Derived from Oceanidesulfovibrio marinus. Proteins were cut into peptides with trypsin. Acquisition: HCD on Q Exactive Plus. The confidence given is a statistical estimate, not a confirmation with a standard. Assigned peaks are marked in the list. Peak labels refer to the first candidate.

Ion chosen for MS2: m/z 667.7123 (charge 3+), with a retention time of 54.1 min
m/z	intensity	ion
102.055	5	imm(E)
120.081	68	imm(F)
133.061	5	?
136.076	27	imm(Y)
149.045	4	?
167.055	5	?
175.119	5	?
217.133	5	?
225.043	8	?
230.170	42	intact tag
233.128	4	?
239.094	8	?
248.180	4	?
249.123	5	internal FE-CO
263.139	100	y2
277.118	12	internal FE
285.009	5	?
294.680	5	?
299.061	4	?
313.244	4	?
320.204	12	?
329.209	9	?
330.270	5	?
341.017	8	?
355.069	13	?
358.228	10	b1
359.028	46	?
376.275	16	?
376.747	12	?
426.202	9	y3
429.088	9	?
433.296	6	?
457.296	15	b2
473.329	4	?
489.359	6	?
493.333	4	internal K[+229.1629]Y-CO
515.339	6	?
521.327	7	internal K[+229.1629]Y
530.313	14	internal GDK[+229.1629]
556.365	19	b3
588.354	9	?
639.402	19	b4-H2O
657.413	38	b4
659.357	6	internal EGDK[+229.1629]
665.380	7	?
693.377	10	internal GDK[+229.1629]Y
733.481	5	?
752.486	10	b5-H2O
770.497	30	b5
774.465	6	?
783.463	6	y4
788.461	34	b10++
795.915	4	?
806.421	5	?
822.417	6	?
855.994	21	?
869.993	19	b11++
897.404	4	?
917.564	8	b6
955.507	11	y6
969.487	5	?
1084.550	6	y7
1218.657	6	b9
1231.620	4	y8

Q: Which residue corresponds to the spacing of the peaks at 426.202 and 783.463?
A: It works out to 357.261, which fits lysine (K) with a TMT 6/10/11-plex tag (residue mass 357.258).

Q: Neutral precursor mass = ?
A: In daltons, 2000.115, from (m/z − 1.00728) × 3.

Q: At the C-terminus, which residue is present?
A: F, phenylalanine.

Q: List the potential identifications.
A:
1. [+229.1629]-QVVTIFEGDK[+229.1629]YPF	very strong, 99%

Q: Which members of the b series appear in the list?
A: b1, b2, b3, b4, b5, b6, b9, b10 and b11.

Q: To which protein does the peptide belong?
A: Uncharacterized protein (DQK91_19990, A0A6P1ZCT1), residues 73 to 85; number of other genes with the same peptide: 1.

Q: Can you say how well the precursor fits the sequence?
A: A theoretical m/z of 667.7081 puts the error at +6.3 ppm.